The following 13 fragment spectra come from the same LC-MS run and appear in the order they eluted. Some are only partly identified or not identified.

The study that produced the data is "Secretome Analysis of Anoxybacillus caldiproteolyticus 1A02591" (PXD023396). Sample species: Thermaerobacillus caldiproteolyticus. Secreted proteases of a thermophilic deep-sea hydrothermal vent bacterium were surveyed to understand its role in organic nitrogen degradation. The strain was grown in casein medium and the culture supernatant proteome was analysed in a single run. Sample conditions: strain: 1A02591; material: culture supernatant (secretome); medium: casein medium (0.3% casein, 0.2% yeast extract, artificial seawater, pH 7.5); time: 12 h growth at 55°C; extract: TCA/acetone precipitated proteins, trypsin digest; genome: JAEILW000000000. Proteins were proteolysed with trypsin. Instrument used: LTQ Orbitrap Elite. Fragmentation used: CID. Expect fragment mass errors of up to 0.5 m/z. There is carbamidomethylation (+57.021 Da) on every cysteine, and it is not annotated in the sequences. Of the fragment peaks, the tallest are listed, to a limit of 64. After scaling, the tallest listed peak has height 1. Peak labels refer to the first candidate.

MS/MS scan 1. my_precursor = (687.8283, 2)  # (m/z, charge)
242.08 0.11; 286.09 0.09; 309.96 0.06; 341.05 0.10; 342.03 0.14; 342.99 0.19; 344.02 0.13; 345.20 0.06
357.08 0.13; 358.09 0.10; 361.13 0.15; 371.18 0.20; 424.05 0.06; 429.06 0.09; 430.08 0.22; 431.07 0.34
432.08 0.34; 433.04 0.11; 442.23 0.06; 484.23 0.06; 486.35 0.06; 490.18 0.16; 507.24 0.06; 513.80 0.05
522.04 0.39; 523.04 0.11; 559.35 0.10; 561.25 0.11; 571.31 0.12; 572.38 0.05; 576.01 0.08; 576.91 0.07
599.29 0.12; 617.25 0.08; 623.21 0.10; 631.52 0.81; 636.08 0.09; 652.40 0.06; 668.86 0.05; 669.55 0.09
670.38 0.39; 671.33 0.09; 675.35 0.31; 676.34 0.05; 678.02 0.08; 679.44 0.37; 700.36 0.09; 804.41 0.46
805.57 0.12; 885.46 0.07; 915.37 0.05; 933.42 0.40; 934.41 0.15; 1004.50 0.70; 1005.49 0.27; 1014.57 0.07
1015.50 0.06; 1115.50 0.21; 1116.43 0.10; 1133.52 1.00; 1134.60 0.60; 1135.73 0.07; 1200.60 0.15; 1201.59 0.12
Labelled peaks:
- 361.13: y3
- 490.18: y4
- 561.25: y5
- 675.35: y6
- 804.41: y7
- 933.42: y8
- 1004.50: y9
- 1133.52: y10
- 631.52: y11^2
- 242.08: b2
- 371.18: b3
- 442.23: b4
- 571.31: b5
- 700.36: b6
- 885.46: b8
- 1014.57: b9
- 1200.60: b11
- 915.37: y8-H2O
- 1115.50: y10-H2O
- 572.38: b5+i
- 676.34: y6+i
- 805.57: y7+i
- 934.41: y8+i
- 1005.49: y9+i
- 1015.50: b9+i
- 1116.43: y10-H2O+i
- 1134.60: y10+i
- 1201.59: b11+i
Matches: {"IKEAEENAEADR": "99%"}
Organism: Thermaerobacillus caldiproteolyticus; Observed mass: 1373.642 Da

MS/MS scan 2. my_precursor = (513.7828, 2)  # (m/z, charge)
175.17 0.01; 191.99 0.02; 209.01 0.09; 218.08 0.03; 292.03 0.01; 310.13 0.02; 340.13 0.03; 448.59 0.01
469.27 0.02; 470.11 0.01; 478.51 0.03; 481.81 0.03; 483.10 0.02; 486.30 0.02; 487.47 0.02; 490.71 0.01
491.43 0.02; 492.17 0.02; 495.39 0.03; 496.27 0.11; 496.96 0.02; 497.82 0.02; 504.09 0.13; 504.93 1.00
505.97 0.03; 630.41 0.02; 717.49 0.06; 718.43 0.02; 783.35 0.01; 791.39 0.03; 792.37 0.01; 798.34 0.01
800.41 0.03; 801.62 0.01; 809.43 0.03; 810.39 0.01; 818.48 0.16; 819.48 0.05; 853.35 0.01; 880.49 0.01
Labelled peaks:
- 218.08: y2
- 717.49: y7
- 818.48: y8
- 478.51: y9^2
- 209.01: b2
- 310.13: b3
- 809.43: b8
- 880.49: b9
- 800.41: y8-H2O
- 469.27: y9-H2O^2
- 492.17: b5-H2O
- 791.39: b8-H2O
- 504.93: prec-H2O^2
- 718.43: y7+i
- 792.37: b8-H2O+i
- 810.39: b8+i
- 819.48: y8+i
Matches: {"AHTSIAVEAK": "99%"}
Organism: Thermaerobacillus caldiproteolyticus; Observed mass: 1025.551 Da

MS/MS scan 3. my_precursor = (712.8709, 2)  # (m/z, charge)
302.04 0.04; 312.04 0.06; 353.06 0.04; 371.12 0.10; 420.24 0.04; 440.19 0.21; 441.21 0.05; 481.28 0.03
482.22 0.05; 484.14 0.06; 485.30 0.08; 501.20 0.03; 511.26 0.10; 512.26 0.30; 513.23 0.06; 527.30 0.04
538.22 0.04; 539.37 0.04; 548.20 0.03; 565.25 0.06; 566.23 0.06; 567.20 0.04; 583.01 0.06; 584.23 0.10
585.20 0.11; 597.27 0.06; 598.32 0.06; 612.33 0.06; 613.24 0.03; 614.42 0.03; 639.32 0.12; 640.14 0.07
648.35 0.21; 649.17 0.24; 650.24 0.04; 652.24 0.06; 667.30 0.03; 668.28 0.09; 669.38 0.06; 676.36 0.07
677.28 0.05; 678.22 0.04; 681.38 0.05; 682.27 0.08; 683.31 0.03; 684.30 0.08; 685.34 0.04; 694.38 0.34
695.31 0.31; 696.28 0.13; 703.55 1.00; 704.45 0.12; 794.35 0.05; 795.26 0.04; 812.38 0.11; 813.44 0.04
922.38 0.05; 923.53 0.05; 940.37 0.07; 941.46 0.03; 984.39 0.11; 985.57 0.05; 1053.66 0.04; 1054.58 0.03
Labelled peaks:
- 440.19: y3
- 684.30: y5
- 812.38: y6
- 940.37: y7
- 648.35: y10^2
- 371.12: b4
- 484.14: b5
- 612.33: b6
- 984.39: b9
- 538.22: y4-NH3
- 667.30: y5-NH3
- 794.35: y6-H2O
- 922.38: y7-H2O
- 353.06: b4-H2O
- 639.32: b11^2 or y10-H2O^2
- 703.55: prec-H2O^2
- 441.21: y3+i
- 685.34: y5+i
- 813.44: y6+i
- 941.46: y7+i
- 985.57: b9+i
Matches: {"AGLELQQEDHRK picked at isotope +1": "99%"}
Organism: Thermaerobacillus caldiproteolyticus; Observed mass: 1423.727 Da (M+1 peak)

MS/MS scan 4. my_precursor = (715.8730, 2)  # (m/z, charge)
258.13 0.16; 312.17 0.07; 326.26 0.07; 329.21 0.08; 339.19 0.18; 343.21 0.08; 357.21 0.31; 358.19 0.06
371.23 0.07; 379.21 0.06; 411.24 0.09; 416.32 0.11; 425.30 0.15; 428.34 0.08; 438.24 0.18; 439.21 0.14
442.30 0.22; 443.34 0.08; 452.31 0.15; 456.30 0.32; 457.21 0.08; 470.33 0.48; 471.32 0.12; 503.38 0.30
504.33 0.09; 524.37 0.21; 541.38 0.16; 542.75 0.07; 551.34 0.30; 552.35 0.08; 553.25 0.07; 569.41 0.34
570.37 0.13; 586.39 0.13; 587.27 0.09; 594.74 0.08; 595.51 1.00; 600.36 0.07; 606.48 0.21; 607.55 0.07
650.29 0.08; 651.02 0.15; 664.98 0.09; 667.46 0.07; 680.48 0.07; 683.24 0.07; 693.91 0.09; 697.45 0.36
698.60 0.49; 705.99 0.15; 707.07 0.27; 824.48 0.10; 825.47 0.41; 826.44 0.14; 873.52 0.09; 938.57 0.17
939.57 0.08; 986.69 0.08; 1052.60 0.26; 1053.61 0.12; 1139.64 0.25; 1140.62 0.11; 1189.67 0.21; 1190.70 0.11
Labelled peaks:
- 667.46: y5
- 825.47: y7
- 938.57: y8
- 1052.60: y9
- 1189.67: y10
- 595.51: y10^2
- 379.21: b3
- 606.48: b5
- 650.29: y5-NH3 or y11-H2O^2
- 707.07: prec-H2O^2
- 607.55: b5+i
- 826.44: y7+i
- 939.57: y8+i
- 1053.61: y9+i
- 1190.70: y10+i
Matches: {"IQHNISALN(+0.98)TYR": "85%"}
Organism: Thermaerobacillus caldiproteolyticus; Observed mass: 1429.731 Da

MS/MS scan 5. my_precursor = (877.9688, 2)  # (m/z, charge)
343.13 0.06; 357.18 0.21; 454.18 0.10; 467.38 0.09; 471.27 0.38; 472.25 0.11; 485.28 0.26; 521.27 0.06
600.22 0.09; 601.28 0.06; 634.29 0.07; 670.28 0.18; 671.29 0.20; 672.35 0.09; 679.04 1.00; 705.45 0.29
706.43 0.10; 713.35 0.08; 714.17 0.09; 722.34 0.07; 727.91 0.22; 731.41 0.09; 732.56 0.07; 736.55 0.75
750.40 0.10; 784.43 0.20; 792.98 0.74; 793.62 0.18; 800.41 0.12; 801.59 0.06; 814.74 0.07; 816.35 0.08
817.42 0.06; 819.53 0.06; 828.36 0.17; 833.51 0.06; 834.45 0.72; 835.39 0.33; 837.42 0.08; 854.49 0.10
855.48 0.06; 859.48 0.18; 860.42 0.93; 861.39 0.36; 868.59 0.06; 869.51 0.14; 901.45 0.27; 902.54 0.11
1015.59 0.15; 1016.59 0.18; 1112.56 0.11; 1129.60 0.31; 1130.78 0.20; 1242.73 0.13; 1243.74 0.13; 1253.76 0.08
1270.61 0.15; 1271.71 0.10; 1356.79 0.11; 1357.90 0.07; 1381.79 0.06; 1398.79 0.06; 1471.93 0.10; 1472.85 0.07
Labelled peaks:
- 357.18: y3
- 485.28: y4
- 600.22: y5
- 671.29: y6
- 800.41: y7
- 901.45: y8
- 1015.59: y9
- 1129.60: y10
- 1242.73: y11
- 1356.79: y12
- 679.04: y12^2
- 1471.93: y13
- 736.55: y13^2
- 792.98: y14^2
- 828.36: y15^2
- 854.49: b8
- 1270.61: b12
- 1398.79: b13
- 467.38: y4-H2O
- 1112.56: y10-NH3
- 819.53: y15-H2O^2
- 722.34: b7-H2O
- 837.42: b8-NH3
- 1381.79: b13-NH3
- 672.35: y6+i
- 801.59: y7+i
- 855.48: b8+i
- 902.54: y8+i
- 1130.78: y10+i
- 1243.74: y11+i
- 1271.71: b12+i
- 1357.90: y12+i
- 1472.85: y13+i
Matches: {"VALN(+0.98)NLNNTEADKPIK": "70%", "VALNN(+0.98)LNNTEADKPIK": "15%", "VALNNLNN(+0.98)TEADKPIK": "10%"}
Organism: Thermaerobacillus caldiproteolyticus; Observed mass: 1753.923 Da

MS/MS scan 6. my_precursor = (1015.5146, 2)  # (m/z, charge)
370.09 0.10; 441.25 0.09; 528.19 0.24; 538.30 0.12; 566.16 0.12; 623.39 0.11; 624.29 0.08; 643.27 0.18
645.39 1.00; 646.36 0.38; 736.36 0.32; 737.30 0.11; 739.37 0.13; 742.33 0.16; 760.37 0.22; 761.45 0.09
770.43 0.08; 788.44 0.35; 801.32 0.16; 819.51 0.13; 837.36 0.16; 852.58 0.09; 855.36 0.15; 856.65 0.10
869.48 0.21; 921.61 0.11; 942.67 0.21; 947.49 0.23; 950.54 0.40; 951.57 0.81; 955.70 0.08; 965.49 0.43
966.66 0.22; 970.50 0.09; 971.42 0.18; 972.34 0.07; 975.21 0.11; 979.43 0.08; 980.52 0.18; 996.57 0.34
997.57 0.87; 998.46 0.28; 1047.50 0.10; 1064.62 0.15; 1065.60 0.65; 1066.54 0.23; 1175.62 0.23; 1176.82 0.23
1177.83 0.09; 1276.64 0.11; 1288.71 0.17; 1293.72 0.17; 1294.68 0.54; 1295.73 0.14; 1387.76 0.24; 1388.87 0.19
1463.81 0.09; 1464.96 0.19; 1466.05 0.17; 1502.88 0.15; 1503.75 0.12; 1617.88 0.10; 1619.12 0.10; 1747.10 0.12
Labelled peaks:
- 528.19: y4
- 643.27: y5
- 742.33: y6
- 855.36: y7
- 1065.60: y9
- 1294.68: y11
- 566.16: b5
- 623.39: b6
- 736.36: b7
- 837.36: b8
- 965.49: b9
- 1175.62: b11
- 1288.71: b12
- 1387.76: b13
- 1502.88: b14
- 1617.88: b15
- 942.67: b17^2
- 950.54: y8-H2O
- 1276.64: y11-H2O
- 921.61: y16-H2O^2
- 819.51: b8-H2O
- 947.49: b9-H2O
- 538.30: a5
- 737.30: b7+i
- 966.66: b9+i
- 1066.54: y9+i
- 1295.73: y11+i
- 1388.87: b13+i
- 1503.75: b14+i
Matches: {"VAEEHGITQPILVDN(+0.98)EHK": "98%"}
Organism: Thermaerobacillus caldiproteolyticus; Observed mass: 2029.015 Da

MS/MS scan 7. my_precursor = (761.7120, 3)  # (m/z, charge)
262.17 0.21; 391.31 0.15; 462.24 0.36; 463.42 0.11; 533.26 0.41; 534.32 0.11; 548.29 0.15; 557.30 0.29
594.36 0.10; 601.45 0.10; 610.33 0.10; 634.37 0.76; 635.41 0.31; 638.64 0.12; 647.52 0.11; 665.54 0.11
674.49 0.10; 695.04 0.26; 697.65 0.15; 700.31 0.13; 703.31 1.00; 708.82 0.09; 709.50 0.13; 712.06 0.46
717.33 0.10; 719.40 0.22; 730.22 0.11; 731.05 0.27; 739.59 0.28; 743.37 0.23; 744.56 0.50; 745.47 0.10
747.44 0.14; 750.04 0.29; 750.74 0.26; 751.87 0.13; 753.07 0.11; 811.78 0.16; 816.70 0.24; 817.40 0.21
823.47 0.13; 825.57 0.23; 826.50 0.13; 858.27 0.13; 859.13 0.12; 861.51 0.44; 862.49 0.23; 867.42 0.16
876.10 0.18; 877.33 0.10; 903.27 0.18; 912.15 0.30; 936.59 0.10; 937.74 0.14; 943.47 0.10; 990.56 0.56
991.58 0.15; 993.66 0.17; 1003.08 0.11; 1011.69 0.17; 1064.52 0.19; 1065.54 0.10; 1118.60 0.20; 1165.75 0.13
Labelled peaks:
- 262.17: y2
- 391.31: y3
- 462.24: y4
- 533.26: y5
- 634.37: y6
- 747.44: y7
- 861.51: y8
- 990.56: y9
- 1118.60: y10
- 610.33: y11^2
- 674.49: y13^2
- 731.05: y14^2
- 594.36: b5
- 709.50: b6
- 823.47: b7
- 936.59: b8
- 993.66: b9
- 1064.52: b10
- 1165.75: b11
- 647.52: b12^2
- 712.06: b13^2
- 825.57: b15^2
- 876.10: b16^2
- 1011.69: b19^2
- 463.42: y4+i
- 534.32: y5+i
- 635.41: y6+i
- 862.49: y8+i
- 991.58: y9+i
- 1065.54: b10+i
Matches: {"LEHTIN(+0.98)NLGATQENLTAAESR": "60%", "LEHTINN(+0.98)LGATQENLTAAESR": "40%"}
Organism: Thermaerobacillus caldiproteolyticus; Observed mass: 2282.114 Da

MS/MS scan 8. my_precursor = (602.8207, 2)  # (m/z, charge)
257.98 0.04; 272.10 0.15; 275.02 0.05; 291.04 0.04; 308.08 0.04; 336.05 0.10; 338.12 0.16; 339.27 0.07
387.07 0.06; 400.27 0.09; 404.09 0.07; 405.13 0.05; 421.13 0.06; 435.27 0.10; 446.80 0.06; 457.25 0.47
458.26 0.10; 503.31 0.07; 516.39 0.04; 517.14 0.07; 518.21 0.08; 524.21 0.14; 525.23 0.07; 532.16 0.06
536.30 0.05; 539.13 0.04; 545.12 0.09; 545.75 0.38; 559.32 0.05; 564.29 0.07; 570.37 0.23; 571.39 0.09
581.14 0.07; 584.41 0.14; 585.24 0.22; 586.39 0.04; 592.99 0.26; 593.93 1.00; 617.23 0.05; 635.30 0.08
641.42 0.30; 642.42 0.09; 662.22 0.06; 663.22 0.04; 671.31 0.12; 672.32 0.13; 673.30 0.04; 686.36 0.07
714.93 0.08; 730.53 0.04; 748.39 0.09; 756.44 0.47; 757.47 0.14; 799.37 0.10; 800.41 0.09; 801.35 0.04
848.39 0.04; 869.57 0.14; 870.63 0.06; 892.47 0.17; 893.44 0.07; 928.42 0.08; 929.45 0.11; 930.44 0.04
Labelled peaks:
- 272.10: y2
- 400.27: y3
- 457.25: y4
- 570.37: y5
- 641.42: y6
- 756.44: y7
- 869.57: y8
- 435.27: y8^2
- 545.75: y10^2
- 336.05: b3
- 564.29: b5
- 635.30: b6
- 748.39: b7
- 617.23: b6-H2O
- 308.08: a3
- 421.13: a4
- 593.93: prec-H2O^2
- 458.26: y4+i
- 571.39: y5+i
- 642.42: y6+i
- 757.47: y7+i
- 870.63: y8+i
Matches: {"N(+0.98)GYLDALGKPR": "95%"}
Organism: Thermaerobacillus caldiproteolyticus; Observed mass: 1203.627 Da

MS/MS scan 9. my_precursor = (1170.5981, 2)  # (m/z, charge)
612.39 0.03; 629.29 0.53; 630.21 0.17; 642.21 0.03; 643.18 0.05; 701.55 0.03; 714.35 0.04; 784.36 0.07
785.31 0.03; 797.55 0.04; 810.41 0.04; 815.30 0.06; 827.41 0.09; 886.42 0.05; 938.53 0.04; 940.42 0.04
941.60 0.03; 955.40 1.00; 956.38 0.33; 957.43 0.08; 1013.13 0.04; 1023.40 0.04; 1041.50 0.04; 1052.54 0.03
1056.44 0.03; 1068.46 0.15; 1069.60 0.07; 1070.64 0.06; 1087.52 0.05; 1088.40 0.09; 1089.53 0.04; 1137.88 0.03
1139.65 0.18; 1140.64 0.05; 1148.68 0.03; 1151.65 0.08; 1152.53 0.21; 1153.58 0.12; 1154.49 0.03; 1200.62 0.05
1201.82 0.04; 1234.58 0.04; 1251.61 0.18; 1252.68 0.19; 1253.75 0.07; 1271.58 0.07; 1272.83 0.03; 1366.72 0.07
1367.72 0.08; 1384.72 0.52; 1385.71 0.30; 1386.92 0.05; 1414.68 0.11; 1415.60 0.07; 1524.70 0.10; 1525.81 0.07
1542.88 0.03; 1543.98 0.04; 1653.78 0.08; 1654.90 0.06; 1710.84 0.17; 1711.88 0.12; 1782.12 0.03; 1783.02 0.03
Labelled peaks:
- 629.29: y6
- 955.40: y9
- 1068.46: y10
- 1139.65: y11
- 1252.68: y12
- 1524.70: y15
- 1653.78: y16
- 827.41: y16^2
- 815.30: b7
- 1087.52: b10
- 1200.62: b11
- 1271.58: b12
- 1384.72: b13
- 1710.84: b16
- 1234.58: y12-H2O
- 1366.72: b13-H2O
- 1367.72: b13-NH3
- 630.21: y6+i
- 956.38: y9+i
- 1140.64: y11+i
- 1201.82: b11+i
- 1385.71: b13+i
- 1525.81: y15+i
- 1654.90: y16+i
- 1711.88: b16+i
Matches: {"SLDEIKEGSQIAIPNDPTNAAR picked at isotope +1": "90%"}
Organism: Thermaerobacillus caldiproteolyticus; Observed mass: 2339.182 Da (M+1 peak)

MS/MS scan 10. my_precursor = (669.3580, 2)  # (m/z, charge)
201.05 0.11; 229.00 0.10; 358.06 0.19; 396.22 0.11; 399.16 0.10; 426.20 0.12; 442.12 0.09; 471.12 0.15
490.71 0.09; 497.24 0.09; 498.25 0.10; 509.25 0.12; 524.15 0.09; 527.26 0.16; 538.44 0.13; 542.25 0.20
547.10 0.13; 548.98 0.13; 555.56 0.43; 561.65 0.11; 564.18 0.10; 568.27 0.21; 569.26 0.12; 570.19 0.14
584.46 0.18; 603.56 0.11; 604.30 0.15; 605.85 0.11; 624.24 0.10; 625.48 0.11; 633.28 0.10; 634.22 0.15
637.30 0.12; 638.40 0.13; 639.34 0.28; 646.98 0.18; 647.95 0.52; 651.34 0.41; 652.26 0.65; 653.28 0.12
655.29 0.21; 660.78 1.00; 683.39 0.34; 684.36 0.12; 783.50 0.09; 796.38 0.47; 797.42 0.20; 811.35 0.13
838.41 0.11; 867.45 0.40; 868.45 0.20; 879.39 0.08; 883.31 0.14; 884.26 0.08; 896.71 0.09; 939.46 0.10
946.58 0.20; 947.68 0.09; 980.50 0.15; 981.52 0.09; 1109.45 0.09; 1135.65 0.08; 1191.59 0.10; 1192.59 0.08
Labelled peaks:
- 426.20: y4
- 497.24: y5
- 568.27: y6
- 683.39: y7
- 796.38: y8
- 867.45: y9
- 980.50: y10
- 490.71: y10^2
- 1109.45: y11
- 555.56: y11^2
- 229.00: b2
- 358.06: b3
- 471.12: b4
- 542.25: b5
- 655.29: b6
- 1191.59: b12
- 524.15: b5-H2O
- 637.30: b6-H2O
- 201.05: a2 or y2-NH3
- 660.78: prec-H2O^2
- 684.36: y7+i
- 797.42: y8+i
- 868.45: y9+i
- 981.52: y10+i
- 1192.59: b12+i
Matches: {"DIELALDAAHAAK": "99%"}
Organism: Thermaerobacillus caldiproteolyticus; Observed mass: 1336.701 Da

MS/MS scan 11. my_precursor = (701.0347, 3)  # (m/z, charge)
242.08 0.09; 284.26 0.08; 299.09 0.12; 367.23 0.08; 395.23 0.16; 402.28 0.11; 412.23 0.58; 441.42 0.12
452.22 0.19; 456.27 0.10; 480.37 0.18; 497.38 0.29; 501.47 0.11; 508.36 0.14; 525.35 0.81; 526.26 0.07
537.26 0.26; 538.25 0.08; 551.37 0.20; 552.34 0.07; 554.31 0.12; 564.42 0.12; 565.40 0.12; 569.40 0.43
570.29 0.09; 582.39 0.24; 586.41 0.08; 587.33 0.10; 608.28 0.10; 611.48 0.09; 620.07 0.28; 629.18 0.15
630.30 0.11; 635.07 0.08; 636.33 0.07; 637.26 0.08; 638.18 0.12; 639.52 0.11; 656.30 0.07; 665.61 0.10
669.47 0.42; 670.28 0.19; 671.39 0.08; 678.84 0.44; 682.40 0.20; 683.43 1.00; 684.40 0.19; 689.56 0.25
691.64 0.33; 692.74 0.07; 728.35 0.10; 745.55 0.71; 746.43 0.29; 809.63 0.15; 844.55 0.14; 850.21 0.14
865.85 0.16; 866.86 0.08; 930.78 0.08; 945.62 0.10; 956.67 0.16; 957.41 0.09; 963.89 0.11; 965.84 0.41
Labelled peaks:
- 402.28: y3
- 501.47: y4
- 745.55: y6
- 945.62: y8
- 537.26: y9^2
- 865.85: y15^2
- 930.78: y16^2
- 965.84: y17^2
- 242.08: b3
- 587.33: b6
- 957.41: b9
- 678.84: b13^2
- 963.89: b18^2
- 629.18: b12^2 or y11^2
- 844.55: y7 or b8
- 746.43: y6+i
Matches: {"AVAETN(+0.98)EKLAQTVDEVVQR": "80%", "AVAETNEKLAQ(+0.98)TVDEVVQR": "10%"}
Organism: Thermaerobacillus caldiproteolyticus; Observed mass: 2100.082 Da

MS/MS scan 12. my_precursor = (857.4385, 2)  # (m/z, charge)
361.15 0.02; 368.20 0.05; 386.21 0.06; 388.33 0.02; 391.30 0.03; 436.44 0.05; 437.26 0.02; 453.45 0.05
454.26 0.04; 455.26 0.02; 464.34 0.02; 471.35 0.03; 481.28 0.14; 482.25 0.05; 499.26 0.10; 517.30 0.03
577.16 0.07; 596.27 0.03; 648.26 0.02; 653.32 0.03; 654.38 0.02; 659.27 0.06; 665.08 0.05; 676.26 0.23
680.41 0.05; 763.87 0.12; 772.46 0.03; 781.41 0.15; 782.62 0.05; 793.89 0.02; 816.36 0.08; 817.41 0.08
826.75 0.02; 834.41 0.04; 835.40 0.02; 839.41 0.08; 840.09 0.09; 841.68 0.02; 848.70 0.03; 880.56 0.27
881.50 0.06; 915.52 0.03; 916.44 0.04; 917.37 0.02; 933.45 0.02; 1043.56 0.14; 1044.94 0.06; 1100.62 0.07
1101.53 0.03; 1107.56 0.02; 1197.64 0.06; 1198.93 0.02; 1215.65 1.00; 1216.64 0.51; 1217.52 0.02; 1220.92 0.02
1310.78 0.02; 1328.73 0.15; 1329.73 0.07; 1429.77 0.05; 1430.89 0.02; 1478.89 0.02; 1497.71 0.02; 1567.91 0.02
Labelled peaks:
- 388.33: y4
- 517.30: y5
- 680.41: y6
- 781.41: y7
- 880.56: y8
- 1043.56: y9
- 1100.62: y10
- 1215.65: y11
- 1328.73: y12
- 665.08: y12^2
- 1429.77: y13
- 772.46: y14^2
- 386.21: b4
- 499.26: b5
- 834.41: b8
- 933.45: b9
- 1567.91: b15
- 368.20: b4-H2O
- 481.28: b5-H2O
- 596.27: b6-H2O
- 653.32: b7-H2O
- 816.36: b8-H2O
- 817.41: b8-NH3
- 915.52: b9-H2O
- 916.44: b9-NH3
- 1478.89: b14-H2O
- 471.35: a5
- 835.40: b8+i
- 881.50: y8+i
- 917.37: b9-NH3+i
- 1101.53: y10+i
- 1216.64: y11+i
- 1329.73: y12+i
- 1430.89: y13+i
Matches: {"GINTLN(+0.98)GYVTYEAVAK": "98%"}
Organism: Thermaerobacillus caldiproteolyticus; Observed mass: 1712.862 Da

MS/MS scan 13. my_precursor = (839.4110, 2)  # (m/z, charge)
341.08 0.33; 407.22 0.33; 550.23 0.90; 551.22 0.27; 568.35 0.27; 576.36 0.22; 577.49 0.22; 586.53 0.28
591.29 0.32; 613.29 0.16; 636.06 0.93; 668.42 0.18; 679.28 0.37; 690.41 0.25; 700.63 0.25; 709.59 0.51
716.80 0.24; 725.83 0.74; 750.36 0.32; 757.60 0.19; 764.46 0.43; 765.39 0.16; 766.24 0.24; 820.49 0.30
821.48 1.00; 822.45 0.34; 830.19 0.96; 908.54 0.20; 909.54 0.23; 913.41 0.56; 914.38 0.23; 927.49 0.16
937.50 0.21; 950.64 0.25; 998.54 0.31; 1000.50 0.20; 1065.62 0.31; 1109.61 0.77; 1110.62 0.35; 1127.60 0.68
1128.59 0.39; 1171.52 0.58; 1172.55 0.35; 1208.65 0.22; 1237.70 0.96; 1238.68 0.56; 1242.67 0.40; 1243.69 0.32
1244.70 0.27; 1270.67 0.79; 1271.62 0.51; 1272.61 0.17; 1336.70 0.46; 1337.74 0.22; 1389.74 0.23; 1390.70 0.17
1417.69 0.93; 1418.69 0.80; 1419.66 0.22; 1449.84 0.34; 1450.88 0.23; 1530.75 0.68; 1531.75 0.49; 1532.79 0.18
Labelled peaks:
- 764.46: y7
- 927.49: y8
- 998.54: y9
- 1127.60: y10
- 1242.67: y11
- 1389.74: y12
- 550.23: b4
- 679.28: b5
- 750.36: b6
- 913.41: b7
- 1000.50: b8
- 1171.52: b10
- 586.53: b10^2
- 1270.67: b11
- 636.06: b11^2
- 1417.69: b12
- 1530.75: b13
- 909.54: y8-H2O
- 407.22: a3 or y3
- 830.19: prec-H2O^2
- 551.22: b4+i
- 765.39: y7+i
- 914.38: b7+i
- 1128.59: y10+i
- 1172.55: b10+i
- 1243.69: y11+i
- 1271.62: b11+i
- 1390.70: y12+i
- 1418.69: b12+i
- 1531.75: b13+i
Matches: {"MRFDEAYSGNVFIK picked at isotope +1": "99%"}
Organism: Thermaerobacillus caldiproteolyticus; Observed mass: 1676.807 Da (M+1 peak)